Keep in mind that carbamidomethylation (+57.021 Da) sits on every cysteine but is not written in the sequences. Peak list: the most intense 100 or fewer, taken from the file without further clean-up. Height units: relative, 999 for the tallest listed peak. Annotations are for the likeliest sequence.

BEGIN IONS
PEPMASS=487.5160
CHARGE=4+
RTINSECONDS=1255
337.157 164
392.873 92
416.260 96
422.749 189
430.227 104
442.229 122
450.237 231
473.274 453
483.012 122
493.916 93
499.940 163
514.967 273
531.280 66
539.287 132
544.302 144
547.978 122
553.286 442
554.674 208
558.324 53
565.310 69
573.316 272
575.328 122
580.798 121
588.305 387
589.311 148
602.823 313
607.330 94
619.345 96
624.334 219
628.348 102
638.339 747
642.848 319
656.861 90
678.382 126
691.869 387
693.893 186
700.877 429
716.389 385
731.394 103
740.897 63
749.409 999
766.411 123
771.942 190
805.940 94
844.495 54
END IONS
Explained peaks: y3 +QLR (416.260), y11++ (700.877), y12++ +P (749.409), y12+++ (499.940), y13++ +L (805.940), b3 +HAQ (337.157), b4 +L (450.237), b13++ (766.411), y11-H2O++ (691.869), y12-NH3++ (740.897), parent-H2O++++ (483.012)
Interpretation: HAQLPEEARELEKQLR
Assignment confidence: 80%
Alternative assignments: another sequence or form [20%]
Precursor neutral mass: 1946.035 Da

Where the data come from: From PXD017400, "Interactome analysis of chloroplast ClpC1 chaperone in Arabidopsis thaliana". Taxonomy: Arabidopsis thaliana. The protein sample was treated with trypsin for digestion. The instrument used was Q Exactive.